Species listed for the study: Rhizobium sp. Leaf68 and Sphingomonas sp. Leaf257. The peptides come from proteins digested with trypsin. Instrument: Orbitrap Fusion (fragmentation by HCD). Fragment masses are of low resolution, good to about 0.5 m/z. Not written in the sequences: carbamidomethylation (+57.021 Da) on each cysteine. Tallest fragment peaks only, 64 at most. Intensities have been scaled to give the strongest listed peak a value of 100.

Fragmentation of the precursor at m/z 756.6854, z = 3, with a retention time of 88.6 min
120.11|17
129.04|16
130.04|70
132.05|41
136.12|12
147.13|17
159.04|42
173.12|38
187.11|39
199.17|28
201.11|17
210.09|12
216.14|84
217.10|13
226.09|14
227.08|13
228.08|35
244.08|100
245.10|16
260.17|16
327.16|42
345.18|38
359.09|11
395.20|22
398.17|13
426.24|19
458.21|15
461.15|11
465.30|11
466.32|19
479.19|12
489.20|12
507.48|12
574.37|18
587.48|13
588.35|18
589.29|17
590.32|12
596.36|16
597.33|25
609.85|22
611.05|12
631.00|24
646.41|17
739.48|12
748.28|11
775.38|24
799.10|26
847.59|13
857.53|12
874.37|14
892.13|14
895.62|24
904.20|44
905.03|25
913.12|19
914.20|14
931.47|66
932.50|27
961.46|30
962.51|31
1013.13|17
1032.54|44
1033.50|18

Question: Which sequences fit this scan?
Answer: {"GWTVQDDFTWTGVENHTFK": 0.99}

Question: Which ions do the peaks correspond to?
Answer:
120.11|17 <immonium F>
129.04|16 <none>
130.04|70 <none>
132.05|41 <none>
136.12|12 <none>
147.13|17 <y1>
159.04|42 <immonium W>
173.12|38 <b3++>
187.11|39 <none>
199.17|28 <none>
201.11|17 <none>
210.09|12 <none>
216.14|84 <a2>
217.10|13 <none>
226.09|14 <b2-H2O>
227.08|13 <none>
228.08|35 <none>
244.08|100 <b2>
245.10|16 <none>
260.17|16 <none>
327.16|42 <b3-H2O>
345.18|38 <b3>
359.09|11 <none>
395.20|22 <y3>
398.17|13 <none>
426.24|19 <b4-H2O>
458.21|15 <none>
461.15|11 <none>
465.30|11 <none>
466.32|19 <none>
479.19|12 <none>
489.20|12 <none>
507.48|12 <none>
574.37|18 <none>
587.48|13 <none>
588.35|18 <none>
589.29|17 <none>
590.32|12 <none>
596.36|16 <none>
597.33|25 <none>
609.85|22 <y10++ or b10-H2O++>
611.05|12 <none>
631.00|24 <none>
646.41|17 <y5>
739.48|12 <none>
748.28|11 <none>
775.38|24 <y6>
799.10|26 <none>
847.59|13 <none>
857.53|12 <none>
874.37|14 <y7>
892.13|14 <none>
895.62|24 <none>
904.20|44 <none>
905.03|25 <none>
913.12|19 <y15++>
914.20|14 <none>
931.47|66 <y8>
932.50|27 <y8 iso1>
961.46|30 <none>
962.51|31 <y16++>
1013.13|17 <y17++>
1032.54|44 <y9>
1033.50|18 <y9 iso1>